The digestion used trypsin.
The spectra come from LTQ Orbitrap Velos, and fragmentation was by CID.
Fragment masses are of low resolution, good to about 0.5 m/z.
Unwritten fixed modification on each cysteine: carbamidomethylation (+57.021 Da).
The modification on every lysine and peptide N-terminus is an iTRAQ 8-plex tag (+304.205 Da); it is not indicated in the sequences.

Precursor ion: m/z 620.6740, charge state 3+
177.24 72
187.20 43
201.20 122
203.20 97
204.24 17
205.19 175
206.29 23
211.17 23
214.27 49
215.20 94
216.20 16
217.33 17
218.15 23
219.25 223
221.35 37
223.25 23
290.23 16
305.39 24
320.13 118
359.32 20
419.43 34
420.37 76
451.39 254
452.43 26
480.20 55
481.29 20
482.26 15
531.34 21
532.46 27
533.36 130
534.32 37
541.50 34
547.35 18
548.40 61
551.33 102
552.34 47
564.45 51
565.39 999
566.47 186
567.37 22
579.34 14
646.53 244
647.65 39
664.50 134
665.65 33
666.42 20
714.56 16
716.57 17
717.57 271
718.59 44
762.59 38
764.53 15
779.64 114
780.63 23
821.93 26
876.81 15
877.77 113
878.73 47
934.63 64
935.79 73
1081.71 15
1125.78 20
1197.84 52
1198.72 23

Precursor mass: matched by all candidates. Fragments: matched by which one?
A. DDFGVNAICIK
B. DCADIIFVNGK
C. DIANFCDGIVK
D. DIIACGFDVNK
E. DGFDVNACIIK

D: DIIACGFDVNK. Looking at matched b and y ions, we get 4 for A, 2 for B, 6 for C, 11 for D and 4 for E.

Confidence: 0.99
Assignments: 565.39 -> y2, 717.57 -> b4, 451.39 -> y1, 646.53 -> b3, 566.47 -> y2 iso1, 664.50 -> y3, 533.36 -> b2, 779.64 -> y4, 877.77 -> b5, 420.37 -> b1, 934.63 -> b6, 548.40 -> y2-NH3, 878.73 -> b5 iso1, 718.59 -> b4 iso1, 647.65 -> b3 iso1, 762.59 -> y4-NH3, 534.32 -> b2 iso1, 541.50 -> b7++, 665.65 -> y3 iso1, 532.46 -> b7-H2O++, 452.43 -> y1 iso1, 780.63 -> y4 iso1, 1081.71 -> b7